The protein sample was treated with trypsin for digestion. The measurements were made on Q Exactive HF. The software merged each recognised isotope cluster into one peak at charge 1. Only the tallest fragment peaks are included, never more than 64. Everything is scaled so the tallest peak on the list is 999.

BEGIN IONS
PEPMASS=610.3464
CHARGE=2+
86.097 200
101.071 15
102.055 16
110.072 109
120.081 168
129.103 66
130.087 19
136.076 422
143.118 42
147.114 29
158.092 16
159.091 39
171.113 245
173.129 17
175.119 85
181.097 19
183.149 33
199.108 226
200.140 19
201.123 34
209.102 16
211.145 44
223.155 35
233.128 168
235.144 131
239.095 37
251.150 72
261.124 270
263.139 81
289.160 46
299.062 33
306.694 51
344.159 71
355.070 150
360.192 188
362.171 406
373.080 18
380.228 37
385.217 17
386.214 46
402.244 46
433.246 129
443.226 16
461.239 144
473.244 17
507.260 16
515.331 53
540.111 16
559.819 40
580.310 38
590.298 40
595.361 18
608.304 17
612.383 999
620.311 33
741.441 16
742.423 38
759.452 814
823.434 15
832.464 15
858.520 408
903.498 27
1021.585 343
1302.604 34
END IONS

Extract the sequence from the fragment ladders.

Converting the precursor at m/z 610.3464 (2+) to neutral mass gives 1218.678 Da.

From a start of water plus a proton (19.018), the y ions read from the C-terminal end:
y1 175.119: +156.101 = R
y 289.160: +114.041 = a mass that would fit N, or G + G
y 402.244: +113.084 = L/I
y 515.331: +113.087 = L/I
y 612.383: +97.052 = P
y 759.452: +147.069 = F
y 858.520: +99.068 = V
y 1021.585: +163.065 = Y
Intact peptide (MH+) less the final y ion: 198.10 = a gap consistent with P + T

Beginning at a proton (1.007), read the b ions from the N-terminus:
b2 199.108: +198.101 = a gap consistent with P + T
b3 362.171: +163.063 = Y
b4 461.239: +99.068 = V
b5 608.304: +147.065 = F

The steps fix {198.101}YVFPLL{114.041}R, where a mass stands for residues that they leave open. L is written for L/I.

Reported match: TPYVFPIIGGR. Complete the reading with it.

- TP: calculated 198.100, observed 198.101
- GG: calculated 114.043, observed 114.041
Total: 1218.676 Da calculated, 1218.678 Da from the precursor.

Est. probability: 0.99
Identified fragments:
175.119	y1
289.160	y3
402.244	y4
515.331	y5
612.383	y6
306.694	y6^2+
759.452	y7
380.228	y7^2+
858.520	y8
1021.585	y9
559.819	y10^2+
199.108	b2
362.171	b3
461.239	b4
608.304	b5
158.092	y1-NH3
385.217	y4-NH3
595.361	y6-NH3
742.423	y7-NH3
181.097	b2-H2O
344.159	b3-H2O
443.226	b4-H2O
590.298	b5-H2O
171.113	a2
433.246	a4
580.310	a5
183.149	int(PI-CO)
211.145	int(PI)
233.128	int(PY-CO)
235.144	int(YV-CO)
261.124	int(PY)
263.139	int(YV)
360.192	int(PYV)
507.260	int(PYVF)
86.097	immonium L/I
120.081	immonium F
136.076	immonium Y